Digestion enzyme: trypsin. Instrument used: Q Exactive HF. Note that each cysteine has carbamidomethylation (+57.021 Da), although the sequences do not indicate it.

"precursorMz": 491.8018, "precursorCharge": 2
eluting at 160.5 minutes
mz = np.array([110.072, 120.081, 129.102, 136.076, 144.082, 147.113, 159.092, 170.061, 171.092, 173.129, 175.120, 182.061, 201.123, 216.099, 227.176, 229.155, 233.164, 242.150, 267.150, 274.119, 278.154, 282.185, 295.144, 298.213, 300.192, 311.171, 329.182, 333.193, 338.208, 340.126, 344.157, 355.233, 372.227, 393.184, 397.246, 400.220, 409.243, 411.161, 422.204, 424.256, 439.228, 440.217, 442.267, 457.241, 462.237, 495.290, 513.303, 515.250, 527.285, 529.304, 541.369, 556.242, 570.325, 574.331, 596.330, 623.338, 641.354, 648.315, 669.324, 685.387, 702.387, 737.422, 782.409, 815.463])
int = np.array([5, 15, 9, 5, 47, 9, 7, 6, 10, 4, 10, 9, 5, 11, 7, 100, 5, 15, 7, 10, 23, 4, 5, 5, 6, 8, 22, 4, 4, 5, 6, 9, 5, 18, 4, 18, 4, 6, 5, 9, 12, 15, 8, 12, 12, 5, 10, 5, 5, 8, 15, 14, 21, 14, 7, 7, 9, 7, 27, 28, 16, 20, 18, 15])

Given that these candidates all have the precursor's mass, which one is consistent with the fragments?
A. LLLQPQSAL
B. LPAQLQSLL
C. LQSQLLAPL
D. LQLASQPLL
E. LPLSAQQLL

C fits best. Matches among the b and y ions: 1 for A, 1 for B, 6 for C, 4 for D and 0 for E.

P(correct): 0.99
Fragment ions:
ion	m/z
y2	229.16
y3	300.19
b2	242.15
b3	329.18
b4	457.24
b5	570.33
b3-H2O	311.17
b4-H2O	439.23
b4-NH3	440.22
b7-NH3	737.42
int. LLA	298.21
int. QSQ	344.16
int. QLL	355.23
int. SQLL	442.27